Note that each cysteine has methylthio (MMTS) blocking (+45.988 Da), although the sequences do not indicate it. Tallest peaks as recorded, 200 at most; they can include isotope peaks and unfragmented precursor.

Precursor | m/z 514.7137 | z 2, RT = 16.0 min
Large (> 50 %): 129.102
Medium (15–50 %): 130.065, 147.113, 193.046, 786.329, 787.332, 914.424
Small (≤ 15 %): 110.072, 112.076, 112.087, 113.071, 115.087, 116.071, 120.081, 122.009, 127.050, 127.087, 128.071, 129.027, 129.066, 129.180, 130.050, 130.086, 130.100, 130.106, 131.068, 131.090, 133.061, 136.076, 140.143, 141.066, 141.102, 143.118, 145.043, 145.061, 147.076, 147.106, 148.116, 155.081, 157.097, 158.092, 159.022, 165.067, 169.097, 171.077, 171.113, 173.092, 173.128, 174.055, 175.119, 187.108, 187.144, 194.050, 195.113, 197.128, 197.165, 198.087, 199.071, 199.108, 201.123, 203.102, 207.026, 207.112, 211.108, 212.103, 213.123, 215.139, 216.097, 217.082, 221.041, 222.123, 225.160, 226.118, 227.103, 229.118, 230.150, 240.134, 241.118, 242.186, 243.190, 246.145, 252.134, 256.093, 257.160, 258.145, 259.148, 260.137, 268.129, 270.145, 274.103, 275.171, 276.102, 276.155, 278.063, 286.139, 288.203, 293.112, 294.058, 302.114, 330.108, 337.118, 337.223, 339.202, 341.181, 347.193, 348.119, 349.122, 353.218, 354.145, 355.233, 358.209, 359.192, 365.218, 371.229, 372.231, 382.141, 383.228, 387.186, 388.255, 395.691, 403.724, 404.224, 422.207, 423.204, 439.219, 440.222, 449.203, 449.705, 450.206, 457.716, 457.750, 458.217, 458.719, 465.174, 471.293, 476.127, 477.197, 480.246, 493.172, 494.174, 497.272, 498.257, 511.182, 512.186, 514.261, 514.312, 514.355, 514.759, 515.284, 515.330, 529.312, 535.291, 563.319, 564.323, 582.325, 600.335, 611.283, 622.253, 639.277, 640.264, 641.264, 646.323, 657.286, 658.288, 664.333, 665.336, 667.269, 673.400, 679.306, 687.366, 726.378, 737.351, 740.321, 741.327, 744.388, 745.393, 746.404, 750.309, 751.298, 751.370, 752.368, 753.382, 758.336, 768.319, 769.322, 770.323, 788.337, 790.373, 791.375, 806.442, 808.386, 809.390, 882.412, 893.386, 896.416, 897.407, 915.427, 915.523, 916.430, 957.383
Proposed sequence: ACGSEIM[Oxidation]QK 0.99
Formula: C39H69N11O15S3
Monoisotopic mass: 1027.4137 Da
Mass error: -0.8 ppm
Intensity explained: 34%
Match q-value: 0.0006
Protein match: Desmoplakin (DSP, P15924)
Protein positions: 1279-1287
Organism: Homo sapiens
Measured neutral mass: 1027.413 Da
Order taken from the database: none
Labelled peaks:
129.102 y1-H2O
130.086 y1-NH3
147.113 y1
148.116 y1 isotope
193.046 a2
194.050 a2 isotope
221.041 b2
257.160 y2-H2O
258.145 y2-NH3
259.148 y2-NH3 isotope
275.171 y2
278.063 b3
358.209 y3-CH4SO
395.691 y7-H2O++
422.207 y3
471.293 y4-CH4SO
476.127 b5-H2O
535.291 y4
600.335 y5-CH4SO
646.323 y5-H2O
664.333 y5
665.336 y5 isotope
687.366 y6-CH4SO
744.388 y7-CH4SO
745.393 y7-CH4SO isotope
751.370 y6
752.368 y6 isotope
790.373 y7-H2O
791.375 y7-H2O isotope
808.386 y7
809.390 y7 isotope
893.386 y8-CH4SO
957.383 y8

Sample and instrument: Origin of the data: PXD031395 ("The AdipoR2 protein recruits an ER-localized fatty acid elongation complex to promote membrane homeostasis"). Organisms in this study: Caenorhabditis elegans and Homo sapiens. The proteins were cleaved with trypsin. Fragmented using HCD.